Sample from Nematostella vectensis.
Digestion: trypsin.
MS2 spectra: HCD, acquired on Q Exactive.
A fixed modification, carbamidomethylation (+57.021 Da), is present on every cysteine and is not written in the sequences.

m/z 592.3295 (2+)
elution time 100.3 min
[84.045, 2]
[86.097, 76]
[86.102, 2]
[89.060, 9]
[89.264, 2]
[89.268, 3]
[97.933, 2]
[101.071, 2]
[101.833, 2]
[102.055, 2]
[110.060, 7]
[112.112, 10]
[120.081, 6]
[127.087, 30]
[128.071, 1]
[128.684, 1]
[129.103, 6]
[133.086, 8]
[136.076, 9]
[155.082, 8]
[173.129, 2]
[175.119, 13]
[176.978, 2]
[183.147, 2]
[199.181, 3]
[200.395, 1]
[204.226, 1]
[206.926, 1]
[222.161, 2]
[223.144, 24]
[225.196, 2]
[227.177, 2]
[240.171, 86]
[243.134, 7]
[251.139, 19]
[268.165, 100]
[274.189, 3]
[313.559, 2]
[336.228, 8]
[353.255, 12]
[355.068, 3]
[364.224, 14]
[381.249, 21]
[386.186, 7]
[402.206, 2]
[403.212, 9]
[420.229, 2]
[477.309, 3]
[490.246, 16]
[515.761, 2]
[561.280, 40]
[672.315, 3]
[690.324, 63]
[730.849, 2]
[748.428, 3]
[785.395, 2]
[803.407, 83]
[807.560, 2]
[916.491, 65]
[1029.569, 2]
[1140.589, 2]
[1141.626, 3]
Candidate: (+26.02)-QLIIEASPMR, probability 80%
Ion assignments:
[84.045, 2] = immonium E-H2O
[86.097, 76] = immonium L/I
[86.102, 2] = ?
[89.060, 9] = ?
[89.264, 2] = ?
[89.268, 3] = ?
[97.933, 2] = ?
[101.071, 2] = immonium Q
[101.833, 2] = ?
[102.055, 2] = immonium E
[110.060, 7] = ?
[112.112, 10] = ?
[120.081, 6] = ?
[127.087, 30] = a1
[128.071, 1] = ?
[128.684, 1] = ?
[129.103, 6] = ?
[133.086, 8] = ?
[136.076, 9] = ?
[155.082, 8] = b1
[173.129, 2] = ?
[175.119, 13] = y1
[176.978, 2] = ?
[183.147, 2] = ?
[199.181, 3] = int(LI-CO)
[200.395, 1] = ?
[204.226, 1] = ?
[206.926, 1] = ?
[222.161, 2] = ?
[223.144, 24] = ?
[225.196, 2] = ?
[227.177, 2] = int(LI)
[240.171, 86] = a2
[243.134, 7] = int(IE)
[251.139, 19] = b2-NH3
[268.165, 100] = b2
[274.189, 3] = ?
[313.559, 2] = ?
[336.228, 8] = ?
[353.255, 12] = a3
[355.068, 3] = ?
[364.224, 14] = b3-NH3
[381.249, 21] = b3
[386.186, 7] = y3-NH3
[402.206, 2] = y7^2
[403.212, 9] = y3
[420.229, 2] = ?
[477.309, 3] = b4-NH3
[490.246, 16] = y4
[515.761, 2] = ?
[561.280, 40] = y5
[672.315, 3] = y6-H2O
[690.324, 63] = y6
[730.849, 2] = ?
[748.428, 3] = ?
[785.395, 2] = y7-H2O
[803.407, 83] = y7
[807.560, 2] = ?
[916.491, 65] = y8
[1029.569, 2] = y9
[1140.589, 2] = ?
[1141.626, 3] = ?